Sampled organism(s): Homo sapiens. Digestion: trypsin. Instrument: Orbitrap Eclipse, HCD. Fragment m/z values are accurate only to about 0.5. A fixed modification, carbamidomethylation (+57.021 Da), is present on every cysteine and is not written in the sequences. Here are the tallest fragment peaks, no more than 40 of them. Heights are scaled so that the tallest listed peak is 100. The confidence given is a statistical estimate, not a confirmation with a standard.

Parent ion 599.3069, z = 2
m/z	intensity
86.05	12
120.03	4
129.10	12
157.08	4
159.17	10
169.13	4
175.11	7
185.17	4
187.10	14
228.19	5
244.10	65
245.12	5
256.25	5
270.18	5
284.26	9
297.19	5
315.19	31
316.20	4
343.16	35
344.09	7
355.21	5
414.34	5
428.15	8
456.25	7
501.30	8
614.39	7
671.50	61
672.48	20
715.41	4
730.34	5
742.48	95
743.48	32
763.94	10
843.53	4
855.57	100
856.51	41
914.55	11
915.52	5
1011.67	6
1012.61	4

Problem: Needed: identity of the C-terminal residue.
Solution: Histidine, symbol H.

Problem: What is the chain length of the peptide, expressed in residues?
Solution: The peptide is 10 residues long.

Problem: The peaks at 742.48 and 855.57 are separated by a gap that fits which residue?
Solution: Between the peaks lies a gap of 113.09, matching leucine or isoleucine (L/I), for which the residue mass is 113.08.

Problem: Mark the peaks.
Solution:
86.05	Imm-L/I
244.10	b2
270.18	y2
315.19	a3
343.16	b3
456.25	b4
501.30	y4
614.39	y5
742.48	y6
743.48	y6 isotope
855.57	y7
856.51	y7 isotope

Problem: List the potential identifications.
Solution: {"DQVLKLCANH": "very high, 99%"}